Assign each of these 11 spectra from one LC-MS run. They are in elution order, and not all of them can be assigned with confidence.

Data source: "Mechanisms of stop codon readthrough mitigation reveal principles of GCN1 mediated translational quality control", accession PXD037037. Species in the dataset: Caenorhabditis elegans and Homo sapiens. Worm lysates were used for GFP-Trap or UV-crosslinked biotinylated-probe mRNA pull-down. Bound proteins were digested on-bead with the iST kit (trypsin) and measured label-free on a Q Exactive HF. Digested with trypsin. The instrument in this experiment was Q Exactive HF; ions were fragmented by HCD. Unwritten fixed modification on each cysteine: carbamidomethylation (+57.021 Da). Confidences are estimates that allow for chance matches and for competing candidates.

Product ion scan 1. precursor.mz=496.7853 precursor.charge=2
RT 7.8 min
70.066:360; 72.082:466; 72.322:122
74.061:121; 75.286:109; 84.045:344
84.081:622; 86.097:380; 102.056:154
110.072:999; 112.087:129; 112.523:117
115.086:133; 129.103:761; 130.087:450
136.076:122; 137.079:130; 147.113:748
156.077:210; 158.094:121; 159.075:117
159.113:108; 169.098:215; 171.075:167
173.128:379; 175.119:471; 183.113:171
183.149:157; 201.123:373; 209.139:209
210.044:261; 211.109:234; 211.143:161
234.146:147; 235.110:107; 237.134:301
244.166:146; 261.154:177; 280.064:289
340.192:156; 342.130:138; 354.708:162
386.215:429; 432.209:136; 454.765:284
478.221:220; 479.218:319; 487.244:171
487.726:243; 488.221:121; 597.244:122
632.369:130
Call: no confident match

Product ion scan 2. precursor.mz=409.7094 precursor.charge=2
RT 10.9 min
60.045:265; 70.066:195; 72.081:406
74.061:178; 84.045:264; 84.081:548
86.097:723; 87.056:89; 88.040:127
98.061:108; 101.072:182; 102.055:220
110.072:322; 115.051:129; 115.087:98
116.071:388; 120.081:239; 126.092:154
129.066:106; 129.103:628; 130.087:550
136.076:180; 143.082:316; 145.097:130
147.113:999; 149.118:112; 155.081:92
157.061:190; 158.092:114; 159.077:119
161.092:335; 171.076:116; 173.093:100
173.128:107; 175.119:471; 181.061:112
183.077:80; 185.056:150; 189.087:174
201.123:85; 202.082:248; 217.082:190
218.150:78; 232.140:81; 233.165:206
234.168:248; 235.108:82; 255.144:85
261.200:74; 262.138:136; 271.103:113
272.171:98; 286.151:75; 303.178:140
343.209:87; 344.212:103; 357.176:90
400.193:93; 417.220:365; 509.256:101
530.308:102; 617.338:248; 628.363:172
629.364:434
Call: unassigned

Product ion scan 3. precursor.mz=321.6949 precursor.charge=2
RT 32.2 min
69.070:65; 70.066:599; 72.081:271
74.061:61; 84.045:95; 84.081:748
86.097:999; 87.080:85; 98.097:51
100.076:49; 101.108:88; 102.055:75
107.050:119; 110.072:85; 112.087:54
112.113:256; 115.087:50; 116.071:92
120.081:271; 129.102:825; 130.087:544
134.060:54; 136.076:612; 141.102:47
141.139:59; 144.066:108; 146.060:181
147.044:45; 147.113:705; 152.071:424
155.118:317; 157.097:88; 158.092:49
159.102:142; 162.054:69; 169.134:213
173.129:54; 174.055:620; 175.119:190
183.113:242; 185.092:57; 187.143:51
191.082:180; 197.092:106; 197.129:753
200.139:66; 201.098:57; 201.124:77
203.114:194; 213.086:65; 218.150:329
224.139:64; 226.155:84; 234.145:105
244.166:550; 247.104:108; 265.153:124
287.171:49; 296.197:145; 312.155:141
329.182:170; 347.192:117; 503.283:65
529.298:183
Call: no reliable match

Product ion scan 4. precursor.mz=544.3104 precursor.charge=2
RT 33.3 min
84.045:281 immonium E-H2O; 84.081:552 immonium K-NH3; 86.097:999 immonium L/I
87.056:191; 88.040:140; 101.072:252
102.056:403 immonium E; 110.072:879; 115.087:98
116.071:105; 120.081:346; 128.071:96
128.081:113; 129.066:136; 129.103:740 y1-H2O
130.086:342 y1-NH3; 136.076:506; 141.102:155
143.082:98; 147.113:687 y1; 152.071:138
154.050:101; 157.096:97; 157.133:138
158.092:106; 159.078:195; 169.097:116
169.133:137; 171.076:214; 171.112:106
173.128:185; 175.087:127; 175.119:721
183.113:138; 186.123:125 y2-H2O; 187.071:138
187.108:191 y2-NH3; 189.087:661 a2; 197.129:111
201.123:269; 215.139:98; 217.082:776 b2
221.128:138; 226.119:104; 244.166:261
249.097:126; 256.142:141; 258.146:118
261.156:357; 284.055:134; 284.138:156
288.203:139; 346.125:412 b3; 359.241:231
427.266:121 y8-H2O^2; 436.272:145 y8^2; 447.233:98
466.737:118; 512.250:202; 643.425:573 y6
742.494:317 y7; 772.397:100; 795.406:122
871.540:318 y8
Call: SEEVLRGLGK
Confidence in the match: 0.65
Not ruled out: nothing close

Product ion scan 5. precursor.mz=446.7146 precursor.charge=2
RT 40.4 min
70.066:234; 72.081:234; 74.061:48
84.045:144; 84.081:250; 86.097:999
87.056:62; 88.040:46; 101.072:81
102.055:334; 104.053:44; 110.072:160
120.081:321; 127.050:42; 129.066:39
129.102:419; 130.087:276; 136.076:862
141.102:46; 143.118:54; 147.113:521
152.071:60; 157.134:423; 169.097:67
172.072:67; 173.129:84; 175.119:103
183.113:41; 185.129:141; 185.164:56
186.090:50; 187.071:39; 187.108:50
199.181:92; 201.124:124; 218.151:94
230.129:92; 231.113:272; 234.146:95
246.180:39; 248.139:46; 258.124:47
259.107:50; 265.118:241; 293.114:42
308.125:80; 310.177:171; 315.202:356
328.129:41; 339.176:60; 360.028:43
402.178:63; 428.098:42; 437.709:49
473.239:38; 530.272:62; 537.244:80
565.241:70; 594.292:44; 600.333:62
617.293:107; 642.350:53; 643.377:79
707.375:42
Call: unassigned

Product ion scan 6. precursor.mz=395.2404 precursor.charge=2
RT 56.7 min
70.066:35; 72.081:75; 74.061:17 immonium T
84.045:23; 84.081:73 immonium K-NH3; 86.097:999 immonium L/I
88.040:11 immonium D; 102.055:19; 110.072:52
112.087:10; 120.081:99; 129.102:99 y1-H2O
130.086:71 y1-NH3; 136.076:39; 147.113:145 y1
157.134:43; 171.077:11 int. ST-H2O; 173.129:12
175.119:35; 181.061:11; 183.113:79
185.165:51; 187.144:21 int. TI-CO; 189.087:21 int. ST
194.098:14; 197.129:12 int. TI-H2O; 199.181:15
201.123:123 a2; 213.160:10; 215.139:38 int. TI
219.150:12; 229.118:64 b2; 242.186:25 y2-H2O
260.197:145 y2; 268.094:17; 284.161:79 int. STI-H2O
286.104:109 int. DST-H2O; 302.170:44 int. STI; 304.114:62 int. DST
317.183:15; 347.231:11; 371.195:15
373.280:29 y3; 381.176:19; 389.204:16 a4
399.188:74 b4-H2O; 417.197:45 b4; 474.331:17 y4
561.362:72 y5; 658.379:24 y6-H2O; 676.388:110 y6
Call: LDSTILK
Confidence in the match: 0.95
Not ruled out: nothing close

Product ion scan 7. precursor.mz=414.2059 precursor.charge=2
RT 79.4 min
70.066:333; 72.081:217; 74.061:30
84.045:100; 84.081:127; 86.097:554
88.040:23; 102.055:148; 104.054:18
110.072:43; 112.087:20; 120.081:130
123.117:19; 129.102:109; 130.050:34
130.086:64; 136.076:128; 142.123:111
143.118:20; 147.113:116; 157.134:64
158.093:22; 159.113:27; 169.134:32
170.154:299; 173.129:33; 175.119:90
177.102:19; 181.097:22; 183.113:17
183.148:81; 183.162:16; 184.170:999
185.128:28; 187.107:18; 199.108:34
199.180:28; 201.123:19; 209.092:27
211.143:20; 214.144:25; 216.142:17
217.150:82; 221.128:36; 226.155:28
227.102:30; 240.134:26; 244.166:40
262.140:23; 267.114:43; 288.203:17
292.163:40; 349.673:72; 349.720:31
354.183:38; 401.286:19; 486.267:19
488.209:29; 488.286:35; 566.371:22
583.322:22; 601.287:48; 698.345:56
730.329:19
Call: no confident match

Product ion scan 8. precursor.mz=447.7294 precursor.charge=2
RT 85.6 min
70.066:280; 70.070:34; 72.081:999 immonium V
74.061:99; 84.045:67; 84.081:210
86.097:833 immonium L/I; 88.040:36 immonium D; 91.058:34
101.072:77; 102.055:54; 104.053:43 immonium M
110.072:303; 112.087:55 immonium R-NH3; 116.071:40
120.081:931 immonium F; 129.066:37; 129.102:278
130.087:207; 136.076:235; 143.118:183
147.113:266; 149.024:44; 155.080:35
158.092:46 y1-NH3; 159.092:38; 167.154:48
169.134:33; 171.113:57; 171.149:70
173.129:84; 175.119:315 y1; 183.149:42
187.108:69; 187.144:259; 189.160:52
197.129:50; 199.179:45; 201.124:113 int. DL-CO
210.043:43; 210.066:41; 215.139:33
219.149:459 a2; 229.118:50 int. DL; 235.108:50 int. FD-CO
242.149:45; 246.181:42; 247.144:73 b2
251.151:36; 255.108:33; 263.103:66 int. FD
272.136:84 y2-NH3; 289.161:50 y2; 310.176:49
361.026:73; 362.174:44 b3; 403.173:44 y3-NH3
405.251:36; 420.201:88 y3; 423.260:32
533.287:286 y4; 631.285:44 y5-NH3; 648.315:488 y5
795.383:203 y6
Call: VFDLMNR
Confidence in the match: 0.95
Not ruled out: nothing close

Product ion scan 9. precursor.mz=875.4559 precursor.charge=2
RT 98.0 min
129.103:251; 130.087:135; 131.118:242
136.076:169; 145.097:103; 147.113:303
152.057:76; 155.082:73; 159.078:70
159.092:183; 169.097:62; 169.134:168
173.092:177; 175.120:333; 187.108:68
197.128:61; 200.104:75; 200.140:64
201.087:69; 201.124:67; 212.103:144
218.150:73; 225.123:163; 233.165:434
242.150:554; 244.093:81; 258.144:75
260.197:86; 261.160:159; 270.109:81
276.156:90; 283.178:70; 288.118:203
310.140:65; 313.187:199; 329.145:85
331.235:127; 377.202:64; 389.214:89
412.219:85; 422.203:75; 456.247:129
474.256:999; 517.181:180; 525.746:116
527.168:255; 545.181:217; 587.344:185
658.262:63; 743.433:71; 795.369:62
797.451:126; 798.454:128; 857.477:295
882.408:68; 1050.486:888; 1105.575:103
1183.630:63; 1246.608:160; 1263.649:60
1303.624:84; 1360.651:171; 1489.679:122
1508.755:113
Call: unidentified

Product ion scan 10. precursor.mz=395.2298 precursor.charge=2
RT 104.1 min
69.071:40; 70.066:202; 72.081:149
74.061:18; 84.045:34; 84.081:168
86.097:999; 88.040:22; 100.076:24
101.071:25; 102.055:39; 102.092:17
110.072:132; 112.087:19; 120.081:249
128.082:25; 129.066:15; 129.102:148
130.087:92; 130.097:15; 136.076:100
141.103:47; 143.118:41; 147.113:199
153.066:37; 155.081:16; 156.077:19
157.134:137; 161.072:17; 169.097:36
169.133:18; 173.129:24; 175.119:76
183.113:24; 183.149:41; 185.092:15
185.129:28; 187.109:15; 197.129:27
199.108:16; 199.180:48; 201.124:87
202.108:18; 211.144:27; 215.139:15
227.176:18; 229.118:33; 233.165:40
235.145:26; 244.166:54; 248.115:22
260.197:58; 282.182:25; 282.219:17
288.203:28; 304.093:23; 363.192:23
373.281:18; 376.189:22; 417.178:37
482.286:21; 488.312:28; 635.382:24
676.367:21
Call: not identified

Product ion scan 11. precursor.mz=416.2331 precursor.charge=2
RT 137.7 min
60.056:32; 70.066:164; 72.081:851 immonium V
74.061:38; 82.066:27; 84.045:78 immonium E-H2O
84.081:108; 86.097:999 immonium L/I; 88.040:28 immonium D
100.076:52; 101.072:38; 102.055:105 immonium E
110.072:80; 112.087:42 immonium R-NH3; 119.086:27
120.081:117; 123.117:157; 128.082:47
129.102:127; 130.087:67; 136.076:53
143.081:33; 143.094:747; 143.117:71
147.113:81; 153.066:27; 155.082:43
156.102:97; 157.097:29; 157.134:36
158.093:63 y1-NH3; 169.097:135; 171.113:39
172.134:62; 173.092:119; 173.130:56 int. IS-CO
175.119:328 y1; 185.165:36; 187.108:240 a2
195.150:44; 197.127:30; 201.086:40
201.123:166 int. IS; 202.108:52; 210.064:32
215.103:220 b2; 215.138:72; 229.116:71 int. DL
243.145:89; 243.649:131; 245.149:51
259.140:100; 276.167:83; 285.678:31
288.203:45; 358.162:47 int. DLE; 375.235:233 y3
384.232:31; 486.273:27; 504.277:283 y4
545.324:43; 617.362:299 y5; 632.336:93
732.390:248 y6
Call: VDLEISR
Confidence in the match: 0.80
Not ruled out: nothing close